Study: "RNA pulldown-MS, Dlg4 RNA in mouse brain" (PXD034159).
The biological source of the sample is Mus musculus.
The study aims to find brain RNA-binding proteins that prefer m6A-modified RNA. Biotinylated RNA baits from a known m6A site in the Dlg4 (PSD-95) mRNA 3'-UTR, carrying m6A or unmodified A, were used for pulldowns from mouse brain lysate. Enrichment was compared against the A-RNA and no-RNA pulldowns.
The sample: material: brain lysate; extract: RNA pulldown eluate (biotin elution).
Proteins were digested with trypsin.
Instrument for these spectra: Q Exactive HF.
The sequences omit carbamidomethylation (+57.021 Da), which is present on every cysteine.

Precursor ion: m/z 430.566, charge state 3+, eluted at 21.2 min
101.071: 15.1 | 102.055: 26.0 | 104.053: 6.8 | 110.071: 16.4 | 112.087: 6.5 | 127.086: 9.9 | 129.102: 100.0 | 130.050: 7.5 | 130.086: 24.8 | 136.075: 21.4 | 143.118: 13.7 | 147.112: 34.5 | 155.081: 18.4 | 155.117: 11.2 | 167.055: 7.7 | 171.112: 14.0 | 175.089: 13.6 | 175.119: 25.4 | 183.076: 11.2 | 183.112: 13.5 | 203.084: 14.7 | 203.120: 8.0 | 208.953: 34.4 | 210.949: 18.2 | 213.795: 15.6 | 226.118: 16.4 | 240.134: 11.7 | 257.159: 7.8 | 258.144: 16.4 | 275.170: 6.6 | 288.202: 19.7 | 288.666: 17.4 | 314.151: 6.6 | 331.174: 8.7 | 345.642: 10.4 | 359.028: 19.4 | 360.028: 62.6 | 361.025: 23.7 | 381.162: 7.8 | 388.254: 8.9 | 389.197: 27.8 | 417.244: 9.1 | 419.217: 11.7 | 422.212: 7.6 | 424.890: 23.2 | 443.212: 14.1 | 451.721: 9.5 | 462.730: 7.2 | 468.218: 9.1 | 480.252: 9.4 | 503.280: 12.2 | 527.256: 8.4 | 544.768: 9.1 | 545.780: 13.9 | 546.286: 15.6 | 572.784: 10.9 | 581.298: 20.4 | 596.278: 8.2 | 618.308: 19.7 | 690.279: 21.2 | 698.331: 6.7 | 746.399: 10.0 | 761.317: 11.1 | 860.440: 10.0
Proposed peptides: {"KAMVNKDDIQK": "99%"}
Molecular formula: C54H96N16O18S | Monoisotopic mass: 1288.6809 Da | Bonds covered: 10 of 10 | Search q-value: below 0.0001 | Organism: Mus musculus | Precursor neutral mass: 1288.676 Da
Interpreted peaks:
147.112	y1+ +K
275.170	y2+ +Q
388.254	y3+ +I
503.280	y4+ +D
618.308	y5+ +D
746.399	y6+ +K
860.440	y7+ +N
545.780	y9++ +MV
581.298	y10++ +A
331.174	b3+ +KAM
451.721	b8++
129.102	y1-H2O+
130.086	y1-NH3+
257.159	y2-H2O+
258.144	y2-NH3+
422.212	y7-NH3++
572.784	y10-NH3++
183.112	b2-NH3+
314.151	b3-NH3+
527.256	b5-NH3+
443.212	b8-NH3++
424.890	parent-NH3+++
101.071	Q immonium
104.053	M immonium
546.286	y9++ isotope